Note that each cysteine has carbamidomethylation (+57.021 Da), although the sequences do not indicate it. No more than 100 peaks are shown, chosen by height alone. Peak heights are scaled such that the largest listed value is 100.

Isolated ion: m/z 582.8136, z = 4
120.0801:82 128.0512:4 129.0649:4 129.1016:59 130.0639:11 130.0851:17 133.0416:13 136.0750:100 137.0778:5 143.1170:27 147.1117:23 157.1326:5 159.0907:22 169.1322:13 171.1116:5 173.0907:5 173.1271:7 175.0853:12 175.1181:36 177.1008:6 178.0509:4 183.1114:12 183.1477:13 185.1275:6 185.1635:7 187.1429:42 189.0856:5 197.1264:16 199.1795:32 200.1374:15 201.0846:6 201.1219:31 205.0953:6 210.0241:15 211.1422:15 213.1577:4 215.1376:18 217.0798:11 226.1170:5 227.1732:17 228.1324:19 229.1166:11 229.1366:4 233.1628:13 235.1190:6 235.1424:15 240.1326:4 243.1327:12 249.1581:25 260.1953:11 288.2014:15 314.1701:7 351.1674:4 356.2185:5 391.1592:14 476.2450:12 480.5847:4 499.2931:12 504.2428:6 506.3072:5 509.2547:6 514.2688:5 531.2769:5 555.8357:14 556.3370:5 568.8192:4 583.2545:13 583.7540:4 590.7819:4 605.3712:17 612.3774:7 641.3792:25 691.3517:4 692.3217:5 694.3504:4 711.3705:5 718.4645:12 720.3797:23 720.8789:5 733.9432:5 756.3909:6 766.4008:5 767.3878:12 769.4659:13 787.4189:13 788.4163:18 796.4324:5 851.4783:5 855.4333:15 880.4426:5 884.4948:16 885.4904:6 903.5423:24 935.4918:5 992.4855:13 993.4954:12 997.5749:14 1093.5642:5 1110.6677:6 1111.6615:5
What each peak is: 120.08 is immonium F; 129.10 is y1-H2O; 130.09 is y1-NH3; 133.04 is immonium C(cam); 147.11 is y1; 177.10 is a2; 205.10 is b2; 260.20 is y2; 314.17 is int. AEL; 356.22 is int. ELI; 391.16 is b4; 476.25 is a5; 499.29 is y8 2+; 504.24 is b5; 555.84 is y9 2+; 556.34 is y9 2+ isotope; 612.38 is y10 2+; 641.38 is y5; 769.47 is y6; 884.49 is y7; 885.49 is y7 isotope; 997.57 is y8; 1110.67 is y9; 1111.66 is y9 isotope
Suggested sequence: FGADICQAELIIIDKPHFIK
Posterior probability: 0.99
PTMs: only the fixed ones
Formula: C108H170N26O29S
Calculated mass: 2327.2348 Da
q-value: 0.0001
Source protein: Titin (TTN, Q8WZ42)
Species: Homo sapiens
Measured neutral mass: 2327.225 Da

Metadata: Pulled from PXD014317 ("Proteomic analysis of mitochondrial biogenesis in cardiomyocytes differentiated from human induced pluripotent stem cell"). Species in the dataset: Homo sapiens and Mus musculus. The sample: material: iPSC-derived cardiomyocytes; time: day 40 of differentiation; extract: mitochondria-enriched protein extract. Digestion protease: trypsin. The instrument was Q Exactive.